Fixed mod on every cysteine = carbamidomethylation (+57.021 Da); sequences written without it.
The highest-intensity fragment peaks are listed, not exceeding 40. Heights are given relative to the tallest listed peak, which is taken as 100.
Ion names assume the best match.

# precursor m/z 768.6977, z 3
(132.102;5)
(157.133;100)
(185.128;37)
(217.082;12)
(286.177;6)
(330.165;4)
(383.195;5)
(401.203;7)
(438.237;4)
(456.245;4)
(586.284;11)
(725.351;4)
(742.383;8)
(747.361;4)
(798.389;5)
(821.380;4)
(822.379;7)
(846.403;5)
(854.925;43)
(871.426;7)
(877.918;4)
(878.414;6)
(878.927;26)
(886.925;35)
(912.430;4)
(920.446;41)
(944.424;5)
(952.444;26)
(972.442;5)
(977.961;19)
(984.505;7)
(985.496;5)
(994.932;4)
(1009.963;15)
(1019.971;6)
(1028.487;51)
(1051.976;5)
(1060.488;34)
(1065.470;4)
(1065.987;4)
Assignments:
y1 132.102
a2 157.133
b2 185.128
int. TD 217.082
b3 286.177
int. LTD 330.165
b4-18 383.195
b4 401.203
y6 586.284
y7-17 725.351
y7 742.383
precursor-64^3+ 747.361
y15-64^2+ 854.925
y8 871.426
y15-18^2+ 877.918
y15-17^2+ 878.414
y15^2+ 886.925
y16-64^2+ 920.446
y16^2+ 952.444
y17-64^2+ 977.961
y9 984.505
y17^2+ 1009.963
y18-64^2+ 1028.487
y18-17^2+ 1051.976
y18^2+ 1060.488
Rank 1: ALTDMPQMRM[+15.9949]ELERPGGNEI (confidence 70%) / ALTDM[+15.9949]PQMRMELERPGGNEI (confidence 10%) / ALTDMPQM[+15.9949]RMELERPGGNEI (confidence 5%)
The fragments leave the site open.
From protein: Fibrinogen alpha chain (FGA, P02671) | Protein positions: 250-269 | Organism: Homo sapiens

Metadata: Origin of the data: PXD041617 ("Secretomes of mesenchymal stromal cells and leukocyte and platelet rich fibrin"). The sample originates from Homo sapiens. Experimental condition: material: L-PRF conditioned medium; extract: conditioned medium, 3 kDa ultrafiltration. The proteins were cleaved with trypsin. Fragmentation by HCD; spectra measured on LTQ Orbitrap Elite.